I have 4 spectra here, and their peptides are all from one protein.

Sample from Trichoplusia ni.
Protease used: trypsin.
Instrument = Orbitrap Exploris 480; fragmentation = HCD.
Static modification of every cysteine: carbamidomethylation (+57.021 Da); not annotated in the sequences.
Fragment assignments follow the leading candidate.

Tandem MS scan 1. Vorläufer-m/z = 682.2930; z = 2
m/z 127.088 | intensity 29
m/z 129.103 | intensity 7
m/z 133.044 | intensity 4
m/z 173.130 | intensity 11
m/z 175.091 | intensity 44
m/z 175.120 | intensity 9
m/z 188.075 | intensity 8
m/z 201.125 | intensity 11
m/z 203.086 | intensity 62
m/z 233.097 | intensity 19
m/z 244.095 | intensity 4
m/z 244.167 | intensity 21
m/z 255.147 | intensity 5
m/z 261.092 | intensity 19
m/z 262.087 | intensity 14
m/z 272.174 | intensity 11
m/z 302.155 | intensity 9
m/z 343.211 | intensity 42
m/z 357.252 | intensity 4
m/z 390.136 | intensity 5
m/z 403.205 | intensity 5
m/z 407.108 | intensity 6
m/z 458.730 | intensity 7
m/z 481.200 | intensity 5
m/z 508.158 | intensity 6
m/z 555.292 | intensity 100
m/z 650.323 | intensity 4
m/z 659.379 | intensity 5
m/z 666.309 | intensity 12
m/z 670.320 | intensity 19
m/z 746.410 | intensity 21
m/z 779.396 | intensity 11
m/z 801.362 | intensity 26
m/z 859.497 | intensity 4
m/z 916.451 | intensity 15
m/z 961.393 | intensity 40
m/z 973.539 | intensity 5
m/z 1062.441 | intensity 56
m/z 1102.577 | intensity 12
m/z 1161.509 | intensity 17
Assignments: 175.120 [y1] | 272.174 [y2] | 343.211 [y3] | 555.292 [y5] | 670.320 [y6] | 801.362 [y7] | 961.393 [y8] | 481.200 [y8^2] | 1062.441 [y9] | 1161.509 [y10] | 203.086 [b2] | 302.155 [b3] | 403.205 [b4] | 255.147 [y2-17] | 175.091 [a2] | 173.130 [int(VT-28)] | 201.125 [int(VT)] | 262.087 [int(TC)] | 407.108 [int(CMD)] | 508.158 [int(TCMD)] | 133.044 [imm. C(cam)]
Call: AMVTCMDPDAPR, 99%

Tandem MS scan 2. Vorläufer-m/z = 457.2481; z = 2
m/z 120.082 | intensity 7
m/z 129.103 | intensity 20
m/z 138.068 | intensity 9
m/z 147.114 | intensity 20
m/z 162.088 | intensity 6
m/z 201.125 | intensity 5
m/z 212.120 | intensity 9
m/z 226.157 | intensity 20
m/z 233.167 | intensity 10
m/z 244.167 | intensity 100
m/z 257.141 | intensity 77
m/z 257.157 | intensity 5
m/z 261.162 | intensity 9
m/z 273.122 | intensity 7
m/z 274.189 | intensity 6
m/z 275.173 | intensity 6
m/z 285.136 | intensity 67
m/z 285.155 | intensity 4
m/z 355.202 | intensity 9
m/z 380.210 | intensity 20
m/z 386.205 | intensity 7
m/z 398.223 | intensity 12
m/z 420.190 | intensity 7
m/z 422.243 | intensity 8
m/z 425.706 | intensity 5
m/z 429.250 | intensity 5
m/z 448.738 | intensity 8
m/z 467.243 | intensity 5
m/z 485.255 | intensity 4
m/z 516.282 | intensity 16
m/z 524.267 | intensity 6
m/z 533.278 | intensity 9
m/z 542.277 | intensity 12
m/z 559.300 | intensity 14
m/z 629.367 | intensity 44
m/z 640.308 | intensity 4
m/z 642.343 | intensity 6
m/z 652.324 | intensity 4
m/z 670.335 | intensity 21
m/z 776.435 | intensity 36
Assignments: 147.114 [y1] | 244.167 [y2] | 429.250 [y4] | 516.282 [y5] | 629.367 [y6] | 776.435 [y7] | 285.136 [b2] | 398.223 [b3] | 485.255 [b4] | 542.277 [b5] | 670.335 [b6] | 129.103 [y1-18] | 226.157 [y2-18] | 355.202 [y3-17] | 380.210 [b3-18] | 467.243 [b4-18] | 524.267 [b5-18] | 652.324 [b6-18] | 257.141 [a2] | 642.343 [a6] | 448.738 [prec-17^2] | 201.125 [int(IS)] | 233.167 [int(FI-28)] | 261.162 [int(FI)] | 273.122 [int(SGQ)] | 386.205 [int(ISGQ)] | 120.082 [imm. F]
Call: HFISGQPK, 99%

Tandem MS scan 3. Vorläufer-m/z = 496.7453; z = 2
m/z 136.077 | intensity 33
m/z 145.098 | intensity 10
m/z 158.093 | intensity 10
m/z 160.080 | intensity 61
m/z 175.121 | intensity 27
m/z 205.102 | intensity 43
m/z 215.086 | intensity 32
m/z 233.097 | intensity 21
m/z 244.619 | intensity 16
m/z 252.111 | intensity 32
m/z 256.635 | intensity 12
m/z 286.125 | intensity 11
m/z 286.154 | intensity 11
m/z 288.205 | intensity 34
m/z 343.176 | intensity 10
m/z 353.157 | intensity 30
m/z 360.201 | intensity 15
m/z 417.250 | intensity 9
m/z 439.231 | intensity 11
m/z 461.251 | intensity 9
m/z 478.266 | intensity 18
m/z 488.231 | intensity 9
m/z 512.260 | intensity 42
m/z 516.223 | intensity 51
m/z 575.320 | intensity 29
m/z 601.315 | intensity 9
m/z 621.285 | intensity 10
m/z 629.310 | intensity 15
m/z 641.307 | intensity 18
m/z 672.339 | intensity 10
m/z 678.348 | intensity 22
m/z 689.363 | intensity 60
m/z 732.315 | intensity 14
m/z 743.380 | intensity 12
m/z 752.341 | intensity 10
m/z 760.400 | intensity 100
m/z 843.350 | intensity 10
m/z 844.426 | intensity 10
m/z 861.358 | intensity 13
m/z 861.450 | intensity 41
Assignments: 175.121 [y1] | 288.205 [y2] | 417.250 [y3] | 575.320 [y5] | 689.363 [y6] | 760.400 [y7] | 861.450 [y8] | 233.097 [b2] | 158.093 [y1-17] | 672.339 [y6-17] | 743.380 [y7-17] | 844.426 [y8-17] | 215.086 [b2-18] | 286.125 [b3-18] | 205.102 [a2] | 488.231 [prec-17^2]
Call: MTANSAELR, 99%

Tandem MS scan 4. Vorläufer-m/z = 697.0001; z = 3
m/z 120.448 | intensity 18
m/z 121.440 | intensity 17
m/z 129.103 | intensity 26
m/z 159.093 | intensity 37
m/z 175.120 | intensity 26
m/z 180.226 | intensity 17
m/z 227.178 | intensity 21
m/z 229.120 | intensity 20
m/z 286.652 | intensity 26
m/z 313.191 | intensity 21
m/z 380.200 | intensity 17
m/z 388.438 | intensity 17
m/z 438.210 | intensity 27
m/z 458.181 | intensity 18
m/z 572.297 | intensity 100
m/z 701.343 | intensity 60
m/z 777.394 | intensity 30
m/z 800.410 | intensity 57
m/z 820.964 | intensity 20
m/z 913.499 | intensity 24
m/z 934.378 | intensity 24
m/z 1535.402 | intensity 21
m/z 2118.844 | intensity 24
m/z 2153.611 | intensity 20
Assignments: 175.120 [y1] | 286.652 [y4^2] | 701.343 [y5] | 800.410 [y6] | 913.499 [y7] | 313.191 [b3] | 572.297 [b5] | 934.378 [b8] | 229.120 [int(VE)] | 159.093 [imm. W]
Call: LAQVCCDSLELVEPWNR, 99%

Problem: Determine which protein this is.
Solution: Nuclear pore complex protein (LOC113505821, A0A7E5WVA0).

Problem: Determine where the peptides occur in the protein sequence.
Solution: LAQVCCDSLELVEPWNR (97-113), AMVTCMDPDAPR (226-237), MTANSAELR (643-651), HFISGQPK (672-679).

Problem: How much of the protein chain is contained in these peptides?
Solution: 46 of its 842 residues (5%).